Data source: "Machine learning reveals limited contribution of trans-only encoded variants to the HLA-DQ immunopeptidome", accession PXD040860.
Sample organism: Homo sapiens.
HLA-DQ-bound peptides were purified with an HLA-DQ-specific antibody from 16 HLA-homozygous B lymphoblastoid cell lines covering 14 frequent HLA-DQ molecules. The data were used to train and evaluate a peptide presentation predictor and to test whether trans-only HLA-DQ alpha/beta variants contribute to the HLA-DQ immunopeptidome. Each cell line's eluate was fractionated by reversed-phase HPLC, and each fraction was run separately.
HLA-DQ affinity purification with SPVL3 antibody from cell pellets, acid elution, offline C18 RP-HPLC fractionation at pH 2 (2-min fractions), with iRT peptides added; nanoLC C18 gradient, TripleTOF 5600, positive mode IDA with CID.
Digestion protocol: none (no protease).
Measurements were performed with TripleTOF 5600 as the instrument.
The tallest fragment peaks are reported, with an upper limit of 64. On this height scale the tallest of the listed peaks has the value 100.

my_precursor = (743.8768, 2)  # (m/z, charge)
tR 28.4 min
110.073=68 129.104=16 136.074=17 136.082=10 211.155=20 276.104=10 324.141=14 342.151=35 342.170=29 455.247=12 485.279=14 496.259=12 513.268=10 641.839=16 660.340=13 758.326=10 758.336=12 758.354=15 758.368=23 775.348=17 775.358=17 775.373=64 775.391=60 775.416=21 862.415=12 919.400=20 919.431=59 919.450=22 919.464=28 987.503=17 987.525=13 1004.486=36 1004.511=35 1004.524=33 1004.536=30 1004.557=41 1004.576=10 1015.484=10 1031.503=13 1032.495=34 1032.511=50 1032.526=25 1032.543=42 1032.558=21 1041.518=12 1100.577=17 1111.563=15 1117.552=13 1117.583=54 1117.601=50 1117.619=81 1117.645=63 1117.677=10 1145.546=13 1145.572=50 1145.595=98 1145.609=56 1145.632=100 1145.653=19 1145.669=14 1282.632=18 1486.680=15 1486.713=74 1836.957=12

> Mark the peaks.
  342.151 y2 +HW
  455.247 y3 +L
  513.268 b4
  660.340 b5 +F
  775.373 b6 +D
  862.415 b7 +S
  919.431 b8 +G
  1032.511 b9 +L
  1145.595 b10 +L
  1282.632 b11 +H
  641.839 b11^2+
  324.141 y2-H2O
  496.259 b4-NH3
  758.354 b6-NH3
  1015.484 b9-NH3
  485.279 a4
  1004.511 a9
  1117.601 a10
  110.073 Imm-H

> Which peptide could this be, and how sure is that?
RVQEFDSGLLHW, 99%